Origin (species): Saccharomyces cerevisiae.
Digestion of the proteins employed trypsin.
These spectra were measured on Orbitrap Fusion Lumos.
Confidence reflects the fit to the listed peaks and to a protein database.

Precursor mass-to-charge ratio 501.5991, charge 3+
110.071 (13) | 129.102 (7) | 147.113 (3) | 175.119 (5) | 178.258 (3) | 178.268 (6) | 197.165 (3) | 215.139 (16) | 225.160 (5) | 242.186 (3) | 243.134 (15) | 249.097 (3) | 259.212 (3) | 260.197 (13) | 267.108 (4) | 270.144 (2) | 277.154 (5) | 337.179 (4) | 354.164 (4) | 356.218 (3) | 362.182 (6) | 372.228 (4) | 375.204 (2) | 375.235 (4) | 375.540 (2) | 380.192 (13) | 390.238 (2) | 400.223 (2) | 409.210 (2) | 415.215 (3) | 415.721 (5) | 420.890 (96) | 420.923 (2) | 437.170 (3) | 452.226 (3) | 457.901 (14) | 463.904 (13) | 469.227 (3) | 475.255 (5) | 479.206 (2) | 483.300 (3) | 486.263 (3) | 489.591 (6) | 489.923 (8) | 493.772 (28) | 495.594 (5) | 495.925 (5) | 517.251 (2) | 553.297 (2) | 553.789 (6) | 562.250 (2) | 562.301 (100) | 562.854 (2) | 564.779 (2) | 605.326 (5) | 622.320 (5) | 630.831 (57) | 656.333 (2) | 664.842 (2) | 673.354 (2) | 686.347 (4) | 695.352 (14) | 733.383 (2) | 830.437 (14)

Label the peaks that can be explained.
110.071 → H immonium
175.119 → y1
215.139 → a2
243.134 → b2
249.097 → internal-EH-H2O
267.108 → internal-EH
337.179 → b5²⁺
362.182 → b3-H2O
375.204 → y9³⁺
375.235 → y3
375.540 → y9³⁺ iso1
380.192 → b3
415.721 → y7²⁺
420.890 → y10³⁺
463.904 → y11³⁺
486.263 → y4-H2O
493.772 → y8²⁺
495.594 → precursor-H2O³⁺
495.925 → precursor-NH3³⁺
517.251 → b4
553.297 → y9-H2O²⁺
553.789 → y9-NH3²⁺
562.301 → y9²⁺
564.779 → b9²⁺
605.326 → y5
622.320 → y10-NH3²⁺
630.831 → y10²⁺
664.842 → b11²⁺
673.354 → b5
686.347 → y11-H2O²⁺
695.352 → y11²⁺
733.383 → y6
830.437 → y7

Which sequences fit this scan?
LEHHRPQTEISR
How sure: 0.99